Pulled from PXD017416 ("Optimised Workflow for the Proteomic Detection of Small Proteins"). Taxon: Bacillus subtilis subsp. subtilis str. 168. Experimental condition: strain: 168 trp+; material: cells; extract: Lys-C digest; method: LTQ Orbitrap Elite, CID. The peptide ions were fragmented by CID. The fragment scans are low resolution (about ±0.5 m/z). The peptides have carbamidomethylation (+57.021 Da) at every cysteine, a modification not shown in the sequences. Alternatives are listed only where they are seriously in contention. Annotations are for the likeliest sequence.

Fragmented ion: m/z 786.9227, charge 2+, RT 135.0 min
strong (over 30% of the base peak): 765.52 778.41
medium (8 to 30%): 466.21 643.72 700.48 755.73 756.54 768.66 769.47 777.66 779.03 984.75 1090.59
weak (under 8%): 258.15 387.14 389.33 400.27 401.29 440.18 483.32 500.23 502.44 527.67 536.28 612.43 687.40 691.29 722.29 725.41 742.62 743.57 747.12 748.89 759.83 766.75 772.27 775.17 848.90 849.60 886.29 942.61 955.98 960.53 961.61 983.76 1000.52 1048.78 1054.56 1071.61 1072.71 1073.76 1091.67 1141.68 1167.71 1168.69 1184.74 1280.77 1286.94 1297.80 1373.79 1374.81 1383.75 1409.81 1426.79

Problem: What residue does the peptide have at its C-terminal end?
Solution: K, lysine.

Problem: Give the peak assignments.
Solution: 258.15 (y2-H2O) | 389.33 (y3) | 466.21 (b4-NH3) | 483.32 (b4) | 502.44 (y4) | 612.43 (b5) | 687.40 (y12^2) | 725.41 (b6) | 778.41 (precursor-H2O^2) | 961.61 (y8) | 1000.52 (b8) | 1054.56 (b9-NH3) | 1071.61 (b9) | 1090.59 (y9) | 1091.67 (y9 13C) | 1167.71 (b10-NH3) | 1168.69 (b10-NH3 13C) | 1184.74 (b10) | 1280.77 (b11-NH3) | 1297.80 (b11) | 1373.79 (y12) | 1374.81 (y12 13C) | 1409.81 (b12-NH3) | 1426.79 (b12)

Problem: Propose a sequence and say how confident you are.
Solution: (carb)-RPADELFQALLEK, probable, 85%; alternatively another sequence or form, unlikely, 15%

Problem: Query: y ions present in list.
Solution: y3, y4, y8, y9 and y12.

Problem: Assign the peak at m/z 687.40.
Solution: The annotation at m/z 687.40 is y12^2, which stands for the last 12 residues (PADELFQALLEK), charge 2+.